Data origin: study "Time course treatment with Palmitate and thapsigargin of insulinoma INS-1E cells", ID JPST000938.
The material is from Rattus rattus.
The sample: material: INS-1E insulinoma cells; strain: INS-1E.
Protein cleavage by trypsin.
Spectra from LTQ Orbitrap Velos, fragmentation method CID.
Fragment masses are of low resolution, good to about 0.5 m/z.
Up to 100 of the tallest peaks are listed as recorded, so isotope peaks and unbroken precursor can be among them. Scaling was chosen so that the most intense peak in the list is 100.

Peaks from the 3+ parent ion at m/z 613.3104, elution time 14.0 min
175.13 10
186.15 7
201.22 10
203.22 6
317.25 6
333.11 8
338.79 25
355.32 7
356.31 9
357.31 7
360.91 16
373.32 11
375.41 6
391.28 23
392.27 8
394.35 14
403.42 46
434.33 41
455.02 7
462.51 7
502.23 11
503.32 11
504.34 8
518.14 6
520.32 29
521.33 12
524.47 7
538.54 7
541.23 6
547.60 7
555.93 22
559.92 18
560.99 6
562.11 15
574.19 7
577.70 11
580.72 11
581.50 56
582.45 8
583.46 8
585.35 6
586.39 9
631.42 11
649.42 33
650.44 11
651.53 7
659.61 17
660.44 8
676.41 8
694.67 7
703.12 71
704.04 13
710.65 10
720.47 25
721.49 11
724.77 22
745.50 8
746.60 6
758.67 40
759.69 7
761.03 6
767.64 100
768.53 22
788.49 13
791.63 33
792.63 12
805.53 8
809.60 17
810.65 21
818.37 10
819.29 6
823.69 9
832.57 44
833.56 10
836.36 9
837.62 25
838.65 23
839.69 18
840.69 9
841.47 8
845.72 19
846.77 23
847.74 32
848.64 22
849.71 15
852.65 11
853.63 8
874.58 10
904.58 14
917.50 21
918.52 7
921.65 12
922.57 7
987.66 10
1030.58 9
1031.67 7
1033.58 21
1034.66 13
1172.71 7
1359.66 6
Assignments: 175.13 y1; 338.79 y5^2; 391.28 y3; 392.27 y3+i; 403.42 y6^2; 434.33 b1; 503.32 b2-H2O or y4-NH3; 520.32 y4; 524.47 y8^2; 559.92 y9^2; 631.42 b3-H2O; 649.42 b3; 650.44 b3+i; 659.61 y11^2; 676.41 y5; 703.12 y12^2; 720.47 b4; 721.49 b4+i; 724.77 b10^2; 767.64 b11^2; 791.63 b5; 792.63 b5+i; 805.53 y6; 823.69 b12-H2O^2; 832.57 b12^2; 904.58 b6; 917.50 y7-NH3; 918.52 y7-NH3+i; 1030.58 y8-NH3; 1031.67 y8-NH3+i; 1033.58 b7; 1034.66 b7+i; 1172.71 y10-NH3
Potential peptides:
1. [iTRAQ8plex]-ESQAALEERESER, probability 99%
PTMs: an iTRAQ 8-plex tag on the N-terminus | Formula: C67[13C]7H124N23[15N]O30 | Backbone bonds with an ion: 12 of 12 | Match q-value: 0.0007 | From protein: Protein O-GlcNAcase (Oga, Q8VIJ5) | Location: 5-17 | Neutral mass: 1836.909 Da